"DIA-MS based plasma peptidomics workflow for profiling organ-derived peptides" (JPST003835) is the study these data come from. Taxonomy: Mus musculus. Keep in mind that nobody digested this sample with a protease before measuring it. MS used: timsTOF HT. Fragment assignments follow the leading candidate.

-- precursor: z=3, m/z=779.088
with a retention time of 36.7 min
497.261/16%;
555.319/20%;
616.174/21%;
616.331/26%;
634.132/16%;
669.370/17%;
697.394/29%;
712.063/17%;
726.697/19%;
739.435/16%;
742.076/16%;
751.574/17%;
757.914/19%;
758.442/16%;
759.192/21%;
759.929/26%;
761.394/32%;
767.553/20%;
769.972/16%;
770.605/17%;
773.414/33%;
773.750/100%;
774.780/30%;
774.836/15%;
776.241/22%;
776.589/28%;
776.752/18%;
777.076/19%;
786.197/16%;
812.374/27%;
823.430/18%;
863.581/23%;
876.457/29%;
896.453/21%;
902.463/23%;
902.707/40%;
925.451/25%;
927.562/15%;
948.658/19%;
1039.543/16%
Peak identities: parent-NH3^3 at 773.41, b(8)-H2O at 876.46, b(12)-NH3^2 at 697.39, y(6) at 812.37, y(7) at 925.45, b(5) at 555.32, b(6) at 669.37, y(4) at 497.26
Plausible peptides: {"[+42.0106]-AALTRNPQFQKLLEWHRAN": 0.90}
Molecular formula: C105H163N33O28 | Calculated monoisotopic mass: 2334.2345 Da | Explained intensity: 21% | Cleavages seen: 5 of 18 | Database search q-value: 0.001 | Precursor neutral mass: 2334.242 Da | Order not fixed by the main ion series: A1-R5, P7-L12, E14-W15, H16-N19